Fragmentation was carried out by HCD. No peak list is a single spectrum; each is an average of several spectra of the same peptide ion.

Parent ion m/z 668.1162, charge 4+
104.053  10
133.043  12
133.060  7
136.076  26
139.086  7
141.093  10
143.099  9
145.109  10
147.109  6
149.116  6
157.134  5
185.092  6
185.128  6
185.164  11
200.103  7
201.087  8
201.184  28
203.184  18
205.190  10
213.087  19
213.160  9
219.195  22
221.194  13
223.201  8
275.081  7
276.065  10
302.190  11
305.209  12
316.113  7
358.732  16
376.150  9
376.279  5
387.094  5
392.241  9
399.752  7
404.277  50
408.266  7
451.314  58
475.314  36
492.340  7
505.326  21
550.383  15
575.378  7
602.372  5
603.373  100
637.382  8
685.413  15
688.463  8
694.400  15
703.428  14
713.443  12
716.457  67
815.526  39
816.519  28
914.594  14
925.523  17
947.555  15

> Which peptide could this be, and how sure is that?
1. (itraq8)-VAQLVVLAEDC(cam)NQPDYVK(itraq8) (confidence 99%)

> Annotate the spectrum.
603.37: b3, 716.46: b4, 451.31: y1, 404.28: b1, 815.53: b5, 475.31: b2, 816.52: b5 iso1, 136.08: imm. Y, 213.09: internal PD, 925.52: y5, 550.38: y2, 914.59: b6, 713.44: y3, 133.04: imm. C(cam), 305.21: intact tag, 185.16: internal LV-CO, 276.07: internal DC(cam), 213.16: internal LV, 376.15: internal PDY, 688.46: a4, 201.09: internal AE, 575.38: a3, 200.10: internal AQ, 316.11: internal AED, 275.08: internal C(cam)N, 185.13: internal LA, 185.09: internal PD-CO, 157.13: internal LA-CO, 376.28: a1

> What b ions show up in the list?
b1, b2, b3, b4, b5 and b6.

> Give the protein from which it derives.
Small ribosomal subunit protein eS12z (RPS12A, Q9S9P1), residues 59 to 76.